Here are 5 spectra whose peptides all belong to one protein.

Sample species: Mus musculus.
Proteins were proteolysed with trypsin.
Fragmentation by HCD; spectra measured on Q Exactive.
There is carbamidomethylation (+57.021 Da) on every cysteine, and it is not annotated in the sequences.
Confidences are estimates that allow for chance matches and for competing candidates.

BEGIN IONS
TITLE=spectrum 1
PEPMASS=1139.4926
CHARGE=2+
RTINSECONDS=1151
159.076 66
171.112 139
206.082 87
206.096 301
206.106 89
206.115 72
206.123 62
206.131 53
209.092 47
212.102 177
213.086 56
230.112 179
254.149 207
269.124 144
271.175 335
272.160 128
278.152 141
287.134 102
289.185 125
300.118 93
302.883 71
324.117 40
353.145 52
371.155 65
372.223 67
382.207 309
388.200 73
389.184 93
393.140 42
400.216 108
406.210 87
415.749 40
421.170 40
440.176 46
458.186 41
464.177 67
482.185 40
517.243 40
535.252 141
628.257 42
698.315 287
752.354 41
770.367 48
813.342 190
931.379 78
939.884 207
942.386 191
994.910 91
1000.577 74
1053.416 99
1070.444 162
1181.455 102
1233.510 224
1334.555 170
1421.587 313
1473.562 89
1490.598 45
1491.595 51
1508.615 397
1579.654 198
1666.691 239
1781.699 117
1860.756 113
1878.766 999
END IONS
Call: LGTQPDSASSTYQEN(+0.98)YEQMK
Posterior probability: 99%
Fragment matches:
278.152: y2
406.210: y3
535.252: y4
698.315: y5
813.342: y6
942.386: y7
1070.444: y8
1233.510: y9
1334.555: y10
1421.587: y11
1508.615: y12
1579.654: y13
1666.691: y14
1781.699: y15
1878.766: y16
939.884: y16²⁺
171.112: b2
272.160: b3
400.216: b4
770.367: b8
388.200: y3-H2O
389.184: y3-NH3
517.243: y4-H2O
1053.416: y8-NH3
1490.598: y12-H2O
1491.595: y12-NH3
1860.756: y16-H2O
931.379: y16-NH3²⁺
994.910: y17-H2O²⁺
254.149: b3-H2O
382.207: b4-H2O
752.354: b8-H2O
372.223: a4
159.076: GT internal
212.102: TQ-H2O internal
213.086: PD internal
230.112: TQ internal
269.124: GTQ-H2O internal
287.134: GTQ internal
300.118: PDS internal
371.155: PDSA internal
421.170: YQE internal
458.186: PDSAS internal

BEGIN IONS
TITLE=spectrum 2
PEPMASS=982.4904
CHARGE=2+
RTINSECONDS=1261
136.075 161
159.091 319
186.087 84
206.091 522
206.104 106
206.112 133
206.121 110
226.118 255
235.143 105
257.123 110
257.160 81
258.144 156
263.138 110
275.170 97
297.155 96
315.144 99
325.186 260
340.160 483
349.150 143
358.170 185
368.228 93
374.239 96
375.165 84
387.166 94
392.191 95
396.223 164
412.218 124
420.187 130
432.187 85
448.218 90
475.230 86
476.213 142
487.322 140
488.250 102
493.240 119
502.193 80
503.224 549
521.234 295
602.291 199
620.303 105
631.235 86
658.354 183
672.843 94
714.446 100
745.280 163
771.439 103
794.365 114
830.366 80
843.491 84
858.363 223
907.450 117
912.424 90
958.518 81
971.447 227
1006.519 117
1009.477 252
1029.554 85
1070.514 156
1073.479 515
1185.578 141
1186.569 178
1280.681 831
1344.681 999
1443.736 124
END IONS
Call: TAGGAYVPAM(+15.99)ADENIIVQK
Posterior probability: 95%
Fragment matches:
275.170: y2
374.239: y3
487.322: y4
714.446: y6
843.491: y7
958.518: y8
1029.554: y9
1344.681: y12
672.843: y12²⁺
1443.736: y13
358.170: b5
521.234: b6
620.303: b7
257.160: y2-H2O
258.144: y2-NH3
1280.681: y12-CH4SO
340.160: b5-H2O
503.224: b6-H2O
602.291: b7-H2O
493.240: a6
186.087: AGG internal
257.123: AGGA internal
349.150: GGAY internal
387.166: PAM(+15.99)A internal
502.193: PAM(+15.99)AD internal
631.235: PAM(+15.99)ADE internal
136.075: immonium Y

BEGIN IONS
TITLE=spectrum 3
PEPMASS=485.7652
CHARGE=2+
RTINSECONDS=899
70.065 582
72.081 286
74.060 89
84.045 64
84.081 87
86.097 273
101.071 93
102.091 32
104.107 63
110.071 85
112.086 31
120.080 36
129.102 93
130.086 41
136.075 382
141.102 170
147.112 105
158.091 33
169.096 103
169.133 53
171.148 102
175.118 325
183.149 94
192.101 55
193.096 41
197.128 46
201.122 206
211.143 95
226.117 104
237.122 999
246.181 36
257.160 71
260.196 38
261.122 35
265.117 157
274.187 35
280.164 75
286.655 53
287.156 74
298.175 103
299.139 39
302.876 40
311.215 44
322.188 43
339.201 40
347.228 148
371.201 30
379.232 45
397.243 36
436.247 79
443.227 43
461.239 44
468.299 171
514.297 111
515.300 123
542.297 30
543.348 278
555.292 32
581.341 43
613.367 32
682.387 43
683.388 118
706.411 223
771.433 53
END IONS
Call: TYYPVTVK
Posterior probability: 98%
Fragment matches:
147.112: y1
246.181: y2
347.228: y3
543.348: y5
706.411: y6
265.117: b2
129.102: y1-H2O
130.086: y1-NH3
74.060: a1
237.122: a2
169.133: PV-CO internal
197.128: PV internal
201.122: VT internal
261.122: YP internal
280.164: PVT-H2O internal
298.175: PVT internal
397.243: PVTV internal
461.239: YPVT internal
70.065: immonium P
72.081: immonium V
84.081: immonium K-NH3
136.075: immonium Y

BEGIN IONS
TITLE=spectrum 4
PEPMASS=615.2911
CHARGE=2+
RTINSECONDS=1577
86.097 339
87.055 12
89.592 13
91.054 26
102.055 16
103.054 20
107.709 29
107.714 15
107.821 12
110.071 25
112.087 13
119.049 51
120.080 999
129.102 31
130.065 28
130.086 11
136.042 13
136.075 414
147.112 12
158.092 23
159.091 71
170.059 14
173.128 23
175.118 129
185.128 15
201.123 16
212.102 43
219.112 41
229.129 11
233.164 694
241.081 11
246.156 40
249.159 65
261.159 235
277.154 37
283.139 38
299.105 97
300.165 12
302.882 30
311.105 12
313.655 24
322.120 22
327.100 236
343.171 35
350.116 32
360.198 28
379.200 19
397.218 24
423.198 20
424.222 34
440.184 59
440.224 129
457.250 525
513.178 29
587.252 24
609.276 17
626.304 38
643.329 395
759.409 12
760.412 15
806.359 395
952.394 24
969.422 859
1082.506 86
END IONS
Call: FLYM(+31.99)WPNAR
Posterior probability: 90%
Fragment matches:
175.118: y1
246.156: y2
360.198: y3
457.250: y4
229.129: y4²⁺
643.329: y5
806.359: y6
969.422: y7
1082.506: y8
261.159: b2
424.222: b3
587.252: b4
158.092: y1-NH3
343.171: y3-NH3
440.224: y4-NH3
626.304: y5-NH3
313.655: y5-NH3²⁺
952.394: y7-NH3
233.164: a2
212.102: PN internal
249.159: LY-CO internal
277.154: LY internal
283.139: PNA internal
299.105: YM(+31.99)-CO internal
322.120: M(+31.99)W-CO internal
327.100: YM(+31.99) internal
350.116: M(+31.99)W internal
440.184: LYM(+31.99) internal
513.178: YM(+31.99)W internal
86.097: immonium L/I
87.055: immonium N
112.087: immonium R-NH3
120.080: immonium F
136.075: immonium Y
159.091: immonium W

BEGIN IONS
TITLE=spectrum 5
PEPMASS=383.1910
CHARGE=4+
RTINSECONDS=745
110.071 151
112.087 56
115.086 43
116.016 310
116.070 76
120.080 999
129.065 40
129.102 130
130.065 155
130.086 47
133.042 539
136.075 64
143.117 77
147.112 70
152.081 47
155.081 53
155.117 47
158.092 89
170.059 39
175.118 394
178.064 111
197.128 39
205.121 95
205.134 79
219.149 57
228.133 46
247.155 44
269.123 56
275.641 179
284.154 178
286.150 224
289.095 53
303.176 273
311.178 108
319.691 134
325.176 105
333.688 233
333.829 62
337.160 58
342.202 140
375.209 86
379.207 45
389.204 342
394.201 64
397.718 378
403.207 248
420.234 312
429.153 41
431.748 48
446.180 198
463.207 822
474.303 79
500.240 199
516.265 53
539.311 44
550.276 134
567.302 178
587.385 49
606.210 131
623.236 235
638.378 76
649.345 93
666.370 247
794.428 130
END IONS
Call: (+26.02)-KGAHFVQLCCQR
Posterior probability: 85%
Could also be: something else, probability 15%
Fragment matches:
175.118: y1
303.176: y2
463.207: y3
623.236: y4
155.117: b1
420.234: b4
567.302: b5
284.154: b5²⁺
666.370: b6
333.688: b6²⁺
794.428: b7
397.718: b7²⁺
158.092: y1-NH3
286.150: y2-NH3
446.180: y3-NH3
606.210: y4-NH3
403.207: b4-NH3
550.276: b5-NH3
275.641: b5-NH3²⁺
649.345: b6-NH3
325.176: b6-NH3²⁺
389.204: b7-NH3²⁺
638.378: a6
129.065: GA internal
228.133: VQ internal
289.095: CQ internal
110.071: immonium H
112.087: immonium R-NH3
120.080: immonium F
133.042: immonium C(cam)

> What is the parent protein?
Methylcrotonoyl-CoA carboxylase beta chain, mitochondrial (Mccc2, Q3ULD5).

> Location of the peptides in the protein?
LGTQPDSASSTYQENYEQMK (31-50), TYYPVTVK (144-151), TAGGAYVPAMADENIIVQK (217-235), KGAHFVQLCCQR (383-394), FLYMWPNAR (461-469).

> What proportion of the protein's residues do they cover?
68 out of 563 residues (12%).